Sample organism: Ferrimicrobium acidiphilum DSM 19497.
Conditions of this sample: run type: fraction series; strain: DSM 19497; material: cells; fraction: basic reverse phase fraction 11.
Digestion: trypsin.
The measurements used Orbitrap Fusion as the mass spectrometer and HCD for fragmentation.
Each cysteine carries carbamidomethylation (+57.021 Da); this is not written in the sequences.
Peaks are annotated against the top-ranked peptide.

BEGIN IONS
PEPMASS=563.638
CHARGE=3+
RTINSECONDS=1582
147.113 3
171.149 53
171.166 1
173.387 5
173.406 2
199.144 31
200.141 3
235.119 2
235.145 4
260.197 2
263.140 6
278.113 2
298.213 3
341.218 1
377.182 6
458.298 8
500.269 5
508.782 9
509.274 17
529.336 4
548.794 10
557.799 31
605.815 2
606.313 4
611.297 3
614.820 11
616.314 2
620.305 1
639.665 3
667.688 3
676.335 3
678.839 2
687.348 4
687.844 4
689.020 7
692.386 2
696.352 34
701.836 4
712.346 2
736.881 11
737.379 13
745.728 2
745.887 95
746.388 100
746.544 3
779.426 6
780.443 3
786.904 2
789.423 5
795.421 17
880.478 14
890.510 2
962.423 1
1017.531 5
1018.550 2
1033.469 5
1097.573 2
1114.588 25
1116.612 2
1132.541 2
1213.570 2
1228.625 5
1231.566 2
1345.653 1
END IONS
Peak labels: 746.388 -> y13^2+ M+1, 745.887 -> y13^2+, 171.149 -> a2, 696.352 -> y12^2+, 199.144 -> b2, 557.799 -> y10^2+, 1114.588 -> y10, 795.421 -> y14^2+, 509.274 -> y9^2+, 880.478 -> y8, 737.379 -> y13-NH3^2+, 614.820 -> y11^2+, 736.881 -> y13-H2O^2+, 548.794 -> y10-H2O^2+, 458.298 -> y4, 779.426 -> y7, 377.182 -> int(VYN), 263.140 -> int(VY), 1017.531 -> y9, 500.269 -> y9-H2O^2+, 1228.625 -> y11, 687.844 -> y12-NH3^2+, 235.145 -> int(VY-CO), 687.348 -> y12-H2O^2+, 529.336 -> y5, 606.313 -> y11-NH3^2+, 298.213 -> b3, 147.113 -> y1, 278.113 -> int(YN), 605.815 -> y11-H2O^2+, 235.119 -> int(PH), 260.197 -> y2, 616.314 -> b11^2+, 786.904 -> y14-NH3^2+, 1097.573 -> y10-NH3
Possible identities:
  VVVYNPHTSYAPTLK [near certain]
Modified residues: none
Chemical formula: C79H121N19O22
Theoretical neutral mass: 1687.8934 Da
Intensity explained: 87%
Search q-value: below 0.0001
Protein: Molybdate ABC transporter periplasmic substrate-binding protein (FEAC_29540, A0A0D8FQA8)
Residues: 103-117
Species: Ferrimicrobium acidiphilum
Measured neutral mass: 1687.892 Da
Cleavage: one end was not made by the enzyme
Residues the ladder does not order: S9-Y10, P12-T13